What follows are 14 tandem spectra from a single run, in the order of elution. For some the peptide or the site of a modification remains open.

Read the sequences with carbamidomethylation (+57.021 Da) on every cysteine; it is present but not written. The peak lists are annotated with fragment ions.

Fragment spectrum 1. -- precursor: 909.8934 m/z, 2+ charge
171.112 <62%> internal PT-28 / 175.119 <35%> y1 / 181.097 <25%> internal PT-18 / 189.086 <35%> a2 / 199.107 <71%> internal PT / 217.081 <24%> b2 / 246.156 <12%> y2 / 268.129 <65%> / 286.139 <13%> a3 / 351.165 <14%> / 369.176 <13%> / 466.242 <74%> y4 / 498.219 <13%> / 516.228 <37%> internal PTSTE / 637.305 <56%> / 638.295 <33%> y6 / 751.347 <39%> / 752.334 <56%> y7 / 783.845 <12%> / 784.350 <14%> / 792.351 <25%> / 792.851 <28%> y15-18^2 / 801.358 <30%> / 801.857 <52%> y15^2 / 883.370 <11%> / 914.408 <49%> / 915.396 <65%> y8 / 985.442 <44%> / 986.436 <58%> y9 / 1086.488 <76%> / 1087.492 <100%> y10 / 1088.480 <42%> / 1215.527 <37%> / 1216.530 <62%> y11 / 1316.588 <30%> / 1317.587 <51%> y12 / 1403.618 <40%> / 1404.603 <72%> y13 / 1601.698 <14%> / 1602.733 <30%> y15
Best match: SEPTSTETAYNGN(+0.98)GYAR (55%) / SEPTSTETAYN(+0.98)GNGYAR (40%)

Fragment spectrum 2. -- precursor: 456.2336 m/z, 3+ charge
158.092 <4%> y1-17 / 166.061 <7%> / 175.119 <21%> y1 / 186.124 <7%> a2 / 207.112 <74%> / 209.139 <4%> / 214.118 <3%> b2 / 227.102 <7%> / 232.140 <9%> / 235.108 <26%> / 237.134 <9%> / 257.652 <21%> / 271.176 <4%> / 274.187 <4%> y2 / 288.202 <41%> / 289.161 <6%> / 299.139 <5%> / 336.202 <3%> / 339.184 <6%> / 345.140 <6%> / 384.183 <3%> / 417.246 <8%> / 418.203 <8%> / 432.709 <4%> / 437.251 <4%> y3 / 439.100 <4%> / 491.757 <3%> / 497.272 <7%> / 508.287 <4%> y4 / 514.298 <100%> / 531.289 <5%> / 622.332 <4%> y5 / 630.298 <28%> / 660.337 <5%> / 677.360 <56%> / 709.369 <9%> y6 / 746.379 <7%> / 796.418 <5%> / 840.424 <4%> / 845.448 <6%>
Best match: NVTQDVSNAYVR isolated at M+1 (90%)

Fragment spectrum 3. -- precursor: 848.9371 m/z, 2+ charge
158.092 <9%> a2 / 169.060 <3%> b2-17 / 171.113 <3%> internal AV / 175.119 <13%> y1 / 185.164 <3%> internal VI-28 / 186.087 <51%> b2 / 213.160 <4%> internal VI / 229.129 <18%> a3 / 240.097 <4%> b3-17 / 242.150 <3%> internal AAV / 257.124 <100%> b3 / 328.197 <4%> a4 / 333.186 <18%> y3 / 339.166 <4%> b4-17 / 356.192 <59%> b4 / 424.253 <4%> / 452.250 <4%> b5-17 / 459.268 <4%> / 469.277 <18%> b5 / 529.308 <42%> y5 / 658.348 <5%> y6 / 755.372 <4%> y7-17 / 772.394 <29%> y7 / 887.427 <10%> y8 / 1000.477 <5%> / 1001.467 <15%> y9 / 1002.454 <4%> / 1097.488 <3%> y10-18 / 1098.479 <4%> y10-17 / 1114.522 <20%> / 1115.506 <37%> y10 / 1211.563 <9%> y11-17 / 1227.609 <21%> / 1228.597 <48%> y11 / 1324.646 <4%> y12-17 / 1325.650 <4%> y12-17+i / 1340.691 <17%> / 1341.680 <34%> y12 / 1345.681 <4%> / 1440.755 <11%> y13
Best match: NAAVILNNN(+0.98)NEPVGTR (95%)

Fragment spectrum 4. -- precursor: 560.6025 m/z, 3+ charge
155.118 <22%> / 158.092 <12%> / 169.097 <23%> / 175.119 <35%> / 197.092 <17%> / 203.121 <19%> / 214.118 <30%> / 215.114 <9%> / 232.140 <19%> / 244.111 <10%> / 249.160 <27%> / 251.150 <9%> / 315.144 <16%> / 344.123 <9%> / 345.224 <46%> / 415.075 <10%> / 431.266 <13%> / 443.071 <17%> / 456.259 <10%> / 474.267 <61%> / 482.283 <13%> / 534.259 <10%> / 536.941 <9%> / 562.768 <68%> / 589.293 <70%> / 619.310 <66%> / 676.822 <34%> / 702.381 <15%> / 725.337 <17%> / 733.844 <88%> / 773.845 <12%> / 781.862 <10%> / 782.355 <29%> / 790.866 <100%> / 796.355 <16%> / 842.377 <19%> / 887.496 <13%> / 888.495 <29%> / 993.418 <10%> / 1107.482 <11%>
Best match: unknown

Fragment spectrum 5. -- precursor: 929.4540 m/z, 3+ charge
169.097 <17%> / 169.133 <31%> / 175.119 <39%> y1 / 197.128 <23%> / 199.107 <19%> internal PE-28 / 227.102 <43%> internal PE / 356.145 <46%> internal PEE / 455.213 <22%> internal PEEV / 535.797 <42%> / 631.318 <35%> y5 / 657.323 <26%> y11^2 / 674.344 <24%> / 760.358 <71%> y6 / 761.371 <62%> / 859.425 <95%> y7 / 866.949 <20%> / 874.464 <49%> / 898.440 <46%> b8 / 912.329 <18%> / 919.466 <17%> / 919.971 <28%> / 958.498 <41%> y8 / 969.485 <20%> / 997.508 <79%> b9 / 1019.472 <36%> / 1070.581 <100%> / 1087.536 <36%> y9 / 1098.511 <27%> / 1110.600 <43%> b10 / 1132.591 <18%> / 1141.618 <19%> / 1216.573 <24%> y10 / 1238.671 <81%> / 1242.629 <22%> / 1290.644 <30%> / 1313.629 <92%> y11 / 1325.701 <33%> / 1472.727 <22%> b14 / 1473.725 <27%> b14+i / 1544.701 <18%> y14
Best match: AYILHDGQVLMSGSPEEVVENENVR isolated at M+1 (99%)

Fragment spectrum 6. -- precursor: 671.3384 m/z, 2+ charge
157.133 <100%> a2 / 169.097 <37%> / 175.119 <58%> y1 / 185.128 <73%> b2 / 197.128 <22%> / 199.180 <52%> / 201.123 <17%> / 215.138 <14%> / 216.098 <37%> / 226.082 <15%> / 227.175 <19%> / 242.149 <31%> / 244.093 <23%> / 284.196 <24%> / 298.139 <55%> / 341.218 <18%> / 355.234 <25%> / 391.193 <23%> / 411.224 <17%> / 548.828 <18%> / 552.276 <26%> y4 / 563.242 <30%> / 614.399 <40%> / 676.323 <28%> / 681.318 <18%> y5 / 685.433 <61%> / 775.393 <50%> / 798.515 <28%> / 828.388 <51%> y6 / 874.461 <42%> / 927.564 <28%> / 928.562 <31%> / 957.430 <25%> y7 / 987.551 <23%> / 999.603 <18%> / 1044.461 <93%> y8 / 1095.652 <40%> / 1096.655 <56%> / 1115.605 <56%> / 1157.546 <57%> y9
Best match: AILSEFETFER (99%)

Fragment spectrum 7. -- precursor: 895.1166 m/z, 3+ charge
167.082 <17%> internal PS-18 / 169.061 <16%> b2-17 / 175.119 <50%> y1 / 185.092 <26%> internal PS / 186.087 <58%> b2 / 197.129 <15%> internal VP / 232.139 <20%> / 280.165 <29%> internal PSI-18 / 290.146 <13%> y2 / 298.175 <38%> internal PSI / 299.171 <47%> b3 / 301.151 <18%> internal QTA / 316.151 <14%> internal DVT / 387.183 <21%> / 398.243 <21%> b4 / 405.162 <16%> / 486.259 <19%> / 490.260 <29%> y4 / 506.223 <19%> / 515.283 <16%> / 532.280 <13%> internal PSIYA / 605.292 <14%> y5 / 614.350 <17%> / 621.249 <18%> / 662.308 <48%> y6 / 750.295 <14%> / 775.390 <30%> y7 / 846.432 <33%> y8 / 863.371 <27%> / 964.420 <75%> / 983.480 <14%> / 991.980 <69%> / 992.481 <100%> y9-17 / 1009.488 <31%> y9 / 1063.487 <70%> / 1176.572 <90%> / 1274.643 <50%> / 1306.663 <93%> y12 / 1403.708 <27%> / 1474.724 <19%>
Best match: GQIVVDDYSQTAVPSIYAIGDVTDR isolated at M+1 (98%)

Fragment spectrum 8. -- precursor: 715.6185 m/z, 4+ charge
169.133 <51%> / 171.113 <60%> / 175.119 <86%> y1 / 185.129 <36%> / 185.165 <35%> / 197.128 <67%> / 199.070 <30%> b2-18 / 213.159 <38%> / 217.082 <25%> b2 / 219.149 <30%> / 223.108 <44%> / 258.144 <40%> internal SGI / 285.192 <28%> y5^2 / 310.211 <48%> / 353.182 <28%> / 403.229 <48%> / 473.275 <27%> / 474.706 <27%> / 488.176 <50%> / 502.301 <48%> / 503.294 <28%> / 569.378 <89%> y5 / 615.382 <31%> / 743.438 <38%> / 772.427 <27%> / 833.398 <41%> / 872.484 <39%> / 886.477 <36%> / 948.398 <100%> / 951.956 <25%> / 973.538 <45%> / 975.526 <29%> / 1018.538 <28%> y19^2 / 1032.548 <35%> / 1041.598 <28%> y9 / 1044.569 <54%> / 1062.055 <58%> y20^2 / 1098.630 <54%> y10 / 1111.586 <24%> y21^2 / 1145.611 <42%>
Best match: ESYSGIVSSGTFTHGHLGPEVFPALLR isolated at M+1 (90%)

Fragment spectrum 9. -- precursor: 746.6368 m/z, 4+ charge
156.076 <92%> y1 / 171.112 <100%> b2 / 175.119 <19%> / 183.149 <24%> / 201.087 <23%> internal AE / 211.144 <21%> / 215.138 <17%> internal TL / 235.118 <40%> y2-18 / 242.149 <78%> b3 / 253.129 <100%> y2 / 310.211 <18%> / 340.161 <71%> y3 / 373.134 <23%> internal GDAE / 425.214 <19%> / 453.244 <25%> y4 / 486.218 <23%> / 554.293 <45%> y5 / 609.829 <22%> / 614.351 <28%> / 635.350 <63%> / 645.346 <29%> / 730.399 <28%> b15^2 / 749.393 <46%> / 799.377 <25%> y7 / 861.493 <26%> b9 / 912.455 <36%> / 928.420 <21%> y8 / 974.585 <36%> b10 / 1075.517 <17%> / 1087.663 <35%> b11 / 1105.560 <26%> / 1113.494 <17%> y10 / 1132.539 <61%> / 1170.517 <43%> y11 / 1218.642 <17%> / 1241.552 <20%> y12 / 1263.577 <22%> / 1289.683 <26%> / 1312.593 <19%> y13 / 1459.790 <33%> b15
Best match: AVALGAQHILLGDAEIVAAGGQENMTLSPH (99%)

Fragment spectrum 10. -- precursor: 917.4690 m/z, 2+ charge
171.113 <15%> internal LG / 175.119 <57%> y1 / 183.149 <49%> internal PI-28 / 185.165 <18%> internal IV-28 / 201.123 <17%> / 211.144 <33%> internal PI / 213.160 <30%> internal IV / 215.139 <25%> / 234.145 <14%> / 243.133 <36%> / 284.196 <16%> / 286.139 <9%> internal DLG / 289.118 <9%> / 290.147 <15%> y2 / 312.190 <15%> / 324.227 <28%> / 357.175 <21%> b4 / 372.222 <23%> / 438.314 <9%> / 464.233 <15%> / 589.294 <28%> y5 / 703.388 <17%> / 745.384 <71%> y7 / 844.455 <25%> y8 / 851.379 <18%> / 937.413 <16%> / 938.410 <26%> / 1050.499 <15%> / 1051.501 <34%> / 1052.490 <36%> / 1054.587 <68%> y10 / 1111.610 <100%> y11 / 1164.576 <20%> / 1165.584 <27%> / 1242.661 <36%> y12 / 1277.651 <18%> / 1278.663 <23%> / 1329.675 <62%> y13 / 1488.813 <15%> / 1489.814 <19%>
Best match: ADLGFSMGPIVGVAVEDR isolated at M+1 (99%)

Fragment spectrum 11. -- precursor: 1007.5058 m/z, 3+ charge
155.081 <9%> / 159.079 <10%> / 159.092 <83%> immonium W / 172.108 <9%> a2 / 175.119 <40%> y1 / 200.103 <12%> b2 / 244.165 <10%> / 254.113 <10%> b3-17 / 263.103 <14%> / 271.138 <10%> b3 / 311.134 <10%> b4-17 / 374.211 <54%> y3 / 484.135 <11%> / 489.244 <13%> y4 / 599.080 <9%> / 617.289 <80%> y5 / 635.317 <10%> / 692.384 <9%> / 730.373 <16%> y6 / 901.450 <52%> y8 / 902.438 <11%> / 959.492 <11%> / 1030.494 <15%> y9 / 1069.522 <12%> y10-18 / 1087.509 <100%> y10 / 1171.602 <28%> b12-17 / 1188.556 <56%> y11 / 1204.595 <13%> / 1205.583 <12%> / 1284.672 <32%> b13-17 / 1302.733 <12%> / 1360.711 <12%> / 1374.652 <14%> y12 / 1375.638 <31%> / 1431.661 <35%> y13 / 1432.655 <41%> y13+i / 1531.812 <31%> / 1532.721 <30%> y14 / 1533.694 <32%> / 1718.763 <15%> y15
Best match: QAAGLGLPHETLLWTGWTGEGNLQDQAR isolated at M+1 (99%)

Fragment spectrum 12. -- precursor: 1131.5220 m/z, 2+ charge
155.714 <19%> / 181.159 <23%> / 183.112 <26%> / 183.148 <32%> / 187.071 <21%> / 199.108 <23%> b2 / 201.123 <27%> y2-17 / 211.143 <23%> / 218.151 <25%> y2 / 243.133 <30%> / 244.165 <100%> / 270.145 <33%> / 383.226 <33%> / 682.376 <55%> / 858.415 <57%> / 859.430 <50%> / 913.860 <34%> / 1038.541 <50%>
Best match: TPNAMHACGHDGHTAMLLGAAK isolated at M+1 (45%) / other (55%)

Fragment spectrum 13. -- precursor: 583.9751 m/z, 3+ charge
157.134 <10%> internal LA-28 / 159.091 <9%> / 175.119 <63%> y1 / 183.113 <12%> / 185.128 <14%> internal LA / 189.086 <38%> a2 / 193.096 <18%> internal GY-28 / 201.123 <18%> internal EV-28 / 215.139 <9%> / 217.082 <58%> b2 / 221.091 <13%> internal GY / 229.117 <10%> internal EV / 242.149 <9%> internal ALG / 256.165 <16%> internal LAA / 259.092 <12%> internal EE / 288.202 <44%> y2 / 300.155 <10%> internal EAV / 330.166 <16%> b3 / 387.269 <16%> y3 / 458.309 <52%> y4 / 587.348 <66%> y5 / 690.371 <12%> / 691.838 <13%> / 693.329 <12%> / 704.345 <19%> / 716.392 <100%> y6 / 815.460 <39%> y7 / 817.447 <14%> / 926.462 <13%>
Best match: SELAALGYEVEEAVLR isolated at M+1 (99%)

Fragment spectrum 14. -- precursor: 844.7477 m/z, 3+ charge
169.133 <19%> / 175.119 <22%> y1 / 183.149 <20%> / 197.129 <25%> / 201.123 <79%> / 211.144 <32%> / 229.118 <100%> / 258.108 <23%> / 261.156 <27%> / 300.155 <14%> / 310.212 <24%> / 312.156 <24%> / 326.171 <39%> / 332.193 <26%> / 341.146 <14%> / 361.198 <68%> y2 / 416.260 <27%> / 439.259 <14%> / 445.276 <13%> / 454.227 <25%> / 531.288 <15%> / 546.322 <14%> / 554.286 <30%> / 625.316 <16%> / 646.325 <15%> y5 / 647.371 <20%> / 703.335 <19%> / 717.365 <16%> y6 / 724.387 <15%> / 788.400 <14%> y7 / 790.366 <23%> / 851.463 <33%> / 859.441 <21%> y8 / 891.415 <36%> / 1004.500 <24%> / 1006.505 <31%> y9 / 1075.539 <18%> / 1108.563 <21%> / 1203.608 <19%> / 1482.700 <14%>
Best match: EMDAAVDAALPVDAGVFAAAVADWR isolated at M+1 (90%)

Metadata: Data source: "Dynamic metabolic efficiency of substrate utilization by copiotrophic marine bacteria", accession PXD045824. The study covers Alteromonas macleodii and Ruegeria pomeroyi DSS-3. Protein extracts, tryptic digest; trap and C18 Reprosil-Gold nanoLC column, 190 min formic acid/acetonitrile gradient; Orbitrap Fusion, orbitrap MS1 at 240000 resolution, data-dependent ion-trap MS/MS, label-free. Sample conditions: strain: DSS-3; material: cells; medium: acetate. Proteolysis: trypsin. Instrument = Orbitrap Fusion.